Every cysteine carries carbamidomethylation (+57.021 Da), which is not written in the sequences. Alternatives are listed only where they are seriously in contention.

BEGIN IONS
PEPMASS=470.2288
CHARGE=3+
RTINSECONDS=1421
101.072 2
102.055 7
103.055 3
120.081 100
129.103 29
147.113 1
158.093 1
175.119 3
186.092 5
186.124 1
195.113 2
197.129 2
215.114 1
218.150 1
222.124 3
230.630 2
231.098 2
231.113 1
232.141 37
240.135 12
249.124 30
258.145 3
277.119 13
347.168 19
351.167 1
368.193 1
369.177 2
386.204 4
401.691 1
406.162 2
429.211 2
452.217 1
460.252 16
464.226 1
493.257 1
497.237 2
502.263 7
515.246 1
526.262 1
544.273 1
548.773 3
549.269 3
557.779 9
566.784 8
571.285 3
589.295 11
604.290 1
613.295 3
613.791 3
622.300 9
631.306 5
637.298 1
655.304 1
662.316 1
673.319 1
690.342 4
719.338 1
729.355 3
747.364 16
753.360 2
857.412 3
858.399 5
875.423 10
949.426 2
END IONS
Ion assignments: 175.119 y1 +R | 232.141 y2 +G | 347.168 y3 +D | 460.252 y4 +I | 230.630 y4^2+ | 589.295 y5 +E | 690.342 y6 +T | 747.364 y7 +G | 875.423 y8 +Q | 502.263 y9^2+ +K | 566.784 y10^2+ +E | 631.306 y11^2+ +E | 277.119 b2 +FE | 406.162 b3 +E | 662.316 b5 +KQ | 719.338 b6 +G | 949.426 b8 +TE | 158.093 y1-NH3 | 215.114 y2-NH3 | 571.285 y5-H2O | 673.319 y6-NH3 | 729.355 y7-H2O | 857.412 y8-H2O | 858.399 y8-NH3 | 429.211 y8-H2O^2+ | 493.257 y9-H2O^2+ | 557.779 y10-H2O^2+ | 622.300 y11-H2O^2+ | 351.167 b6-H2O^2+ | 401.691 b7-H2O^2+ | 249.124 a2 | 464.226 precursor-H2O^3+ | 231.098 int(TE) | 240.135 int(EK-H2O) | 258.145 int(EK) | 368.193 int(EKQ-H2O) | 386.204 int(EKQ) | 515.246 int(EEKQ) | 101.072 Q immonium | 102.055 E immonium | 120.081 F immonium
Putative peptide: FEEKQGTEIDGR
P(correct): 0.99
Molecular formula: C59H93N17O23 | Precursor mass error: +1.1 ppm | Protein: Nucleolin (NCL, P19338) | Position in protein: 446-457 | Residues the ladder does not order: none

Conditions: Sample species: Homo sapiens. The sample: strain: K562; material: nuclear fraction; extract: total protein; method: nanoLC-MS/MS Q Exactive Plus, data-dependent. Fragmented using HCD.